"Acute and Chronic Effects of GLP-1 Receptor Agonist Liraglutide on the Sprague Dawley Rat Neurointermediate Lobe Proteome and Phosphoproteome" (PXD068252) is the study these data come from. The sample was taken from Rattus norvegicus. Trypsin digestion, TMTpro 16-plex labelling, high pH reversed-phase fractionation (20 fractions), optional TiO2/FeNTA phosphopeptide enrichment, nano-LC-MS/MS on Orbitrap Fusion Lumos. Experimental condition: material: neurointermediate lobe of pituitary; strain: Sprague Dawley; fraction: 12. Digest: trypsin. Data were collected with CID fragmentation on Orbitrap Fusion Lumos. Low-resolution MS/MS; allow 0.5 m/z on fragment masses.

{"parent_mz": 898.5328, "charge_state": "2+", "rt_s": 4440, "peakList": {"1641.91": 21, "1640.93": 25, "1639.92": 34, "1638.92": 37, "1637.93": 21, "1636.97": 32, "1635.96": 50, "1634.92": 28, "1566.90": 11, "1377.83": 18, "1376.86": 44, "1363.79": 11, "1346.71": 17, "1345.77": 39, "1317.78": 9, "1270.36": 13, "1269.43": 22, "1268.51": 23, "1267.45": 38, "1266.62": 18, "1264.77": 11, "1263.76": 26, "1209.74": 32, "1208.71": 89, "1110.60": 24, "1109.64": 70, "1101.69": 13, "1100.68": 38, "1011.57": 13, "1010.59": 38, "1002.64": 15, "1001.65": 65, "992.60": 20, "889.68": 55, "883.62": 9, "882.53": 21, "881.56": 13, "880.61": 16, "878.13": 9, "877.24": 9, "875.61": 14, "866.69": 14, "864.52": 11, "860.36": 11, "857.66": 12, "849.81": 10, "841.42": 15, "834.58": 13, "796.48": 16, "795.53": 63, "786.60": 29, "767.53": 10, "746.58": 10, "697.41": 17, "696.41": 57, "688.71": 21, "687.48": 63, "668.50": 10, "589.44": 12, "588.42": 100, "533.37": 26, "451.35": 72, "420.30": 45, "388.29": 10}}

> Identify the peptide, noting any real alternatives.
[+304.2071]-DLYVSQVVHK[+304.2071]
Estimated probability: 99%

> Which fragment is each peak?
y2 (588.42), b8 (1208.71), y1 (451.35), b7 (1109.64), y6 (1001.65), b4 (795.53), y3 (687.48), b3 (696.41), p-H2O++ (889.68), b1 (420.30), y9 (1376.86), b9 (1345.77), b6 (1010.59), y7 (1100.68), b8 isotope (1209.74), y4 (786.60), b2 (533.37), y8 (1263.76), b7 isotope (1110.60), b5 (882.53), b6-H2O (992.60), y9 isotope (1377.83), b9 isotope (1346.71), b3 isotope (697.41), b4 isotope (796.48), y6 isotope (1002.64), y7 isotope (1101.69), b6 isotope (1011.57), y2 isotope (589.44), b5-H2O (864.52), y8 isotope (1264.77), a3 (668.50), a4 (767.53), b5 isotope (883.62), a9 (1317.78)

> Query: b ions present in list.
b1, b2, b3, b4, b5, b6, b7, b8 and b9.

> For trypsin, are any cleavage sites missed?
No missed cleavages.